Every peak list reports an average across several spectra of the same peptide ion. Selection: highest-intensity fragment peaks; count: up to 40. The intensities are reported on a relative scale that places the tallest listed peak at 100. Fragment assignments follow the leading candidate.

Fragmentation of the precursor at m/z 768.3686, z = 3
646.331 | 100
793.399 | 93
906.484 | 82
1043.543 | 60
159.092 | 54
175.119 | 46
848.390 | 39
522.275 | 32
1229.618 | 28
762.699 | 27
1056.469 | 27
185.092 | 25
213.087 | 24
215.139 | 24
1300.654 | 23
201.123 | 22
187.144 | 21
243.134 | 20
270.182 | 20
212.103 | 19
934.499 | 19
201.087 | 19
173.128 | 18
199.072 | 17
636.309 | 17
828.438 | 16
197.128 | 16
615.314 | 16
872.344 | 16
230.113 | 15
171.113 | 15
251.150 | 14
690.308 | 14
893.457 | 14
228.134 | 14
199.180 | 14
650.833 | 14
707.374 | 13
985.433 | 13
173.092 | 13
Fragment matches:
  175.119 y1 +R
  646.331 y5
  793.399 y6 +F
  906.484 y7 +L
  1043.543 y8 +H
  522.275 y8²⁺
  1229.618 y9 +W
  615.314 y9²⁺
  1300.654 y10 +A
  650.833 y10²⁺
  707.374 y11²⁺ +L
  828.438 y13²⁺ +EL
  230.113 b2 +QT
  212.103 b2-H2O
  213.087 b2-NH3
  872.344 b7-H2O
  985.433 b8-H2O
  1056.469 b9-H2O
  690.308 b11-H2O²⁺
  762.699 p-NH3³⁺
  215.139 internal-EL-CO
  243.134 internal-EL
  251.150 internal-HL
  159.092 imm. W
Suggested sequence: QTEC[+57.0215]EELLAWHLFPWSTR
Assignment confidence: 0.99
Other contenders: none
Mods: carbamidomethylation on C4 | Chemical formula: C105H151N27O30S | Monoisotopic mass: 2302.0841 Da | Share of listed intensity explained: 72% | Taxon: Escherichia coli

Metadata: The sample comes from Escherichia coli. Fragmentation by HCD.